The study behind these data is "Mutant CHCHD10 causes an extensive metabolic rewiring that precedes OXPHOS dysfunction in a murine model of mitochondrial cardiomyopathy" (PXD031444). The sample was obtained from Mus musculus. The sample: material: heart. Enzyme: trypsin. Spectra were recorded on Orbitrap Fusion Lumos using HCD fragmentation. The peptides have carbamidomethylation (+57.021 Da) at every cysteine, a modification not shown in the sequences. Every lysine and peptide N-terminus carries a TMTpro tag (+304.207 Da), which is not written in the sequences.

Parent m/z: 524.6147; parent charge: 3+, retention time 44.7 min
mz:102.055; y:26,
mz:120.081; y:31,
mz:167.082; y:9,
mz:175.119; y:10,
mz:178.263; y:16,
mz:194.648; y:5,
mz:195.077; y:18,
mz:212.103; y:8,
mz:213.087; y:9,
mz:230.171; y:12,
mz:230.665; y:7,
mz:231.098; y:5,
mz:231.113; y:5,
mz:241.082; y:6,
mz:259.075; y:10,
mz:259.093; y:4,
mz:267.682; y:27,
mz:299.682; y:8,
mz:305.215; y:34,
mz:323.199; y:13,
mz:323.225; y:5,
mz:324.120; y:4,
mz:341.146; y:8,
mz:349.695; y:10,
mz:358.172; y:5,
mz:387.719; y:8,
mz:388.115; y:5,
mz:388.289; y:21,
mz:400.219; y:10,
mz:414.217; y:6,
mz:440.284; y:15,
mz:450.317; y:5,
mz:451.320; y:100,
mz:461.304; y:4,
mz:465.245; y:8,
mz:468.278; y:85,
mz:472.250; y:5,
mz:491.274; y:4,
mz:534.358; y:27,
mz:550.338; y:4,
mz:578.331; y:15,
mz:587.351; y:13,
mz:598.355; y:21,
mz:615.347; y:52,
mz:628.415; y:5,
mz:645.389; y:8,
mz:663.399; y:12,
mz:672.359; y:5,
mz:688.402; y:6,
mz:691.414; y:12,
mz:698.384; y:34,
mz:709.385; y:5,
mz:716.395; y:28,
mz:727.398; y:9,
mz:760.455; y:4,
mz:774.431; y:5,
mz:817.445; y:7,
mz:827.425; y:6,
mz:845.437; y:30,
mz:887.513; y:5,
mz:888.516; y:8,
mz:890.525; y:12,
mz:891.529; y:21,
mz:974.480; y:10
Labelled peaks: y1 +K = 451.32 | y2 +M(+15.99) = 598.36 | y2 2+ = 299.68 | y3 +E = 727.40 | b1 +Y = 468.28 | b2 +F = 615.35 | b3 +T = 716.40 | b4 +E = 845.44 | b5 +E = 974.48 | y2-CH4SO = 534.36 | y2-CH4SO 2+ = 267.68 | y3-CH4SO = 663.40 | y3-H2O = 709.39 | b3-H2O = 698.38 | b4-H2O = 827.43 | a1 = 440.28 | a2 = 587.35 | a3 = 688.40 | a4 = 817.45 | internal-TE-H2O = 213.09 | internal-TE = 231.10 | internal-EE-H2O = 241.08 | internal-EE = 259.09 | E immonium = 102.06 | F immonium = 120.08 | cleaved tag = 305.22
Putative peptide: YFTEEM(+15.99)K - 0.99
Modifications: oxidation on M6; Formula: C59[13C]14H112N10[15N]4O21S; Calculated mass: 1570.8198 Da; Intensity explained: 65%; Protein match: Myomesin 2 (Myom2, Q14BI5); Location: 1255-1261; Precursor neutral mass: 1570.822 Da